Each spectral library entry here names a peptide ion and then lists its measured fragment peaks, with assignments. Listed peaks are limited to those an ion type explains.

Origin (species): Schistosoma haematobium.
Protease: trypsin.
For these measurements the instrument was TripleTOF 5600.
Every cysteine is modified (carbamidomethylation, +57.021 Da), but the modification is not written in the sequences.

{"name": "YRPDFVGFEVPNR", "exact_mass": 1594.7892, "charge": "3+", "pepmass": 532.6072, "peakList": [[175.1156, 107, "y1"], [272.1347, 74, "y2-NH3"], [289.1610, 59, "y2"], [303.1458, 207, "b2-NH3"], [320.1708, 137, "b2"], [334.1414, 78, "internal GFE"], [368.2086, 40, "y3-H2O"], [369.1873, 210, "y3-NH3"], [386.2166, 999, "y3"], [485.2886, 696, "y4"], [596.3258, 78, "y5-H2O"], [614.3319, 510, "y5"], [654.3210, 39, "b11++"], [679.3286, 579, "b5"], [750.3958, 73, "a6"], [761.4062, 124, "y6"], [778.4052, 282, "b6"], [818.4317, 467, "y7"], [835.4170, 61, "b7"], [982.4891, 56, "b8"], [1111.5302, 81, "b9"]]}
Probability correct: 99%

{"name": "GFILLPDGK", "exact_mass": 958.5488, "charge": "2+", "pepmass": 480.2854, "peakList": [[187.1047, 70, "y2-NH3"], [205.0939, 404, "b2"], [318.1798, 348, "b3"], [319.1573, 110, "y3"], [326.1714, 49, "internal LPD"], [398.2051, 198, "y4-H2O"], [416.2146, 999, "y4"], [431.2668, 105, "b4"], [511.2926, 99, "y5-H2O"], [529.3026, 592, "y5"], [544.3556, 83, "b5"], [642.3911, 690, "y6"], [755.4590, 55, "y7"]]}
Probability correct: 90%

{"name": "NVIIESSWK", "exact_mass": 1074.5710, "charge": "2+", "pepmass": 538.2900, "peakList": [[84.0817, 49, "imm. K-NH3"], [86.0962, 220, "imm. L/I"], [87.0560, 64, "a1"], [129.1007, 43, "y1-H2O"], [130.0866, 43, "y1-NH3"], [147.1111, 58, "y1"], [159.0912, 84, "imm. W"], [186.1230, 766, "a2"], [199.0699, 40, "internal ES-H2O"], [199.1826, 86, "internal II-CO"], [214.1188, 380, "b2"], [215.1406, 40, "internal IE-CO"], [217.0829, 40, "internal ES"], [227.1760, 61, "internal II"], [243.1352, 52, "internal IE"], [274.1199, 38, "internal SW"], [316.1717, 71, "y2-NH3"], [327.2010, 166, "b3"], [333.1933, 114, "y2"], [356.2193, 40, "internal IIE"], [420.2218, 124, "y3"], [507.2581, 235, "y4"], [618.2903, 102, "y5-H2O"], [636.3010, 203, "y5"], [749.3879, 500, "y6"], [862.4646, 999, "y7"]]}
Probability correct: 99%

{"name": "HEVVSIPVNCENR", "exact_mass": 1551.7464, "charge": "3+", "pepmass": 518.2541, "peakList": [[86.0962, 186, "imm. L/I"], [110.0716, 85, "imm. H"], [169.1313, 118, "internal PV-CO"], [175.1173, 51, "y1"], [197.1289, 73, "internal PV"], [239.1131, 56, "a2"], [249.0980, 45, "b2-H2O"], [267.1068, 344, "b2"], [275.0791, 34, "internal NC"], [289.1584, 93, "y2"], [338.1821, 45, "a3"], [346.6430, 39, "y5++"], [348.1648, 113, "b3-H2O"], [366.1784, 169, "b3"], [401.1784, 28, "y3-NH3"], [418.2043, 79, "y3"], [437.2477, 39, "a4"], [465.2451, 208, "b4"], [524.2825, 30, "a5"], [534.2689, 359, "b5-H2O"], [552.2803, 366, "b5"], [578.2340, 186, "y4"], [637.3618, 97, "a6"], [647.3489, 430, "b6-H2O"], [665.3547, 473, "b6"], [675.2523, 180, "y5-NH3"], [692.2756, 778, "y5"], [762.4270, 124, "b7"], [791.3448, 203, "y6"], [861.4774, 47, "b8"], [871.3796, 142, "y7-NH3"], [888.4016, 999, "y7"]]}
Probability correct: 99%

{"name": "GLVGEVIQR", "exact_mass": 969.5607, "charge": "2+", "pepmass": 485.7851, "peakList": [[86.0960, 97, "imm. L/I"], [129.1009, 40, "internal VG-CO"], [143.1167, 165, "a2"], [157.0957, 43, "internal VG"], [171.1103, 100, "b2"], [175.1171, 73, "y1"], [187.0714, 70, "internal GE"], [270.1800, 61, "b3"], [303.1756, 88, "y2"], [385.2070, 33, "internal VGEV"], [399.2257, 30, "internal LVGE"], [416.2611, 116, "y3"], [515.3297, 211, "y4"], [627.3517, 30, "y5-NH3"], [644.3707, 161, "y5"], [684.3582, 33, "y6-NH3"], [701.3951, 999, "y6"], [800.4647, 274, "y7"]]}
Probability correct: 99%

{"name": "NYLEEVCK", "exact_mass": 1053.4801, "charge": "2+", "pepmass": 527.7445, "peakList": [[250.1180, 999, "a2"], [278.1164, 157, "b2"], [307.1398, 510, "y2"], [391.2008, 196, "b3"], [406.2148, 274, "y3"], [519.2438, 196, "prec-NH3++"], [535.2501, 235, "y4"], [664.2972, 665, "y5"], [777.3818, 704, "y6"]]}
Probability correct: 99%